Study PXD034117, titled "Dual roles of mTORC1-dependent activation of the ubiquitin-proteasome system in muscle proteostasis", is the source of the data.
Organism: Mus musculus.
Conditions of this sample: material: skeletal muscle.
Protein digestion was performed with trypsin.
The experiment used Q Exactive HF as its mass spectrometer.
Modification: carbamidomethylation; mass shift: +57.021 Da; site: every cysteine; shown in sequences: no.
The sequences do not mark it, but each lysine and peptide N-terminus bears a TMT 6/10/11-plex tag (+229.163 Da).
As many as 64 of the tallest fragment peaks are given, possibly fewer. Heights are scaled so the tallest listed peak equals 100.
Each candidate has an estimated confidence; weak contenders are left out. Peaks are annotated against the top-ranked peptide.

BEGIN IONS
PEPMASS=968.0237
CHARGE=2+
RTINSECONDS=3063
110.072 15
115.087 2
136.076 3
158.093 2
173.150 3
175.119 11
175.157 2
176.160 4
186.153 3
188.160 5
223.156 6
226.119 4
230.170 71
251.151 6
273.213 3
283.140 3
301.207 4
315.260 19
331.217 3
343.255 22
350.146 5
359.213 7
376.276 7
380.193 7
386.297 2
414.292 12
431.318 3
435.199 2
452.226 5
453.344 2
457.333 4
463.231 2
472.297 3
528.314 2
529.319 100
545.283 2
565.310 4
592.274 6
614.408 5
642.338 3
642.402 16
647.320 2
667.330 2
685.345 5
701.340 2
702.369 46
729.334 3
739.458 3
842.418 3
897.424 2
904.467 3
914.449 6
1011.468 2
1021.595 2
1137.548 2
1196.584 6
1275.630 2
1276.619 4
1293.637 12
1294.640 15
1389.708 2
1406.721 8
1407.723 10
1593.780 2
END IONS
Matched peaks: 175.119 -> y1, 452.226 -> y4, 565.310 -> y5, 702.369 -> y6, 914.449 -> y8, 1196.584 -> y11, 1293.637 -> y12, 647.320 -> y12++, 1406.721 -> y13, 343.255 -> b1, 414.292 -> b2, 529.319 -> b3, 642.402 -> b4, 739.458 -> b5, 1021.595 -> b8, 158.093 -> y1-NH3, 435.199 -> y4-NH3, 685.345 -> y6-NH3, 897.424 -> y8-NH3, 1011.468 -> y9-NH3, 1275.630 -> y12-H2O, 1276.619 -> y12-NH3, 315.260 -> a1, 386.297 -> a2, 614.408 -> a4, 223.156 -> int. HI-CO, 251.151 -> int. HI, 283.140 -> int. PAN, 350.146 -> int. PDH, 380.193 -> int. PPAN, 463.231 -> int. PDHI, 592.274 -> int. PPANPD, 110.072 -> imm H, 136.076 -> imm Y, 230.170 -> whole tag, 1294.640 -> y12 M+1, 1407.723 -> y13 M+1
Proposed peptide: IADLPPANPDHIGGYR
How sure: near certain
Lower-ranked matches: none found
Modified residues: only the fixed ones; Theoretical neutral mass: 1934.0213 Da; Precursor mass error: +6.0 ppm; Cleavages seen: 10 of 15; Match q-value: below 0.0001; From protein: Electrogenic aspartate/glutamate antiporter SLC25A12, mitochondrial (Slc25a12, Q8BH59); Observed mass: 1934.033 Da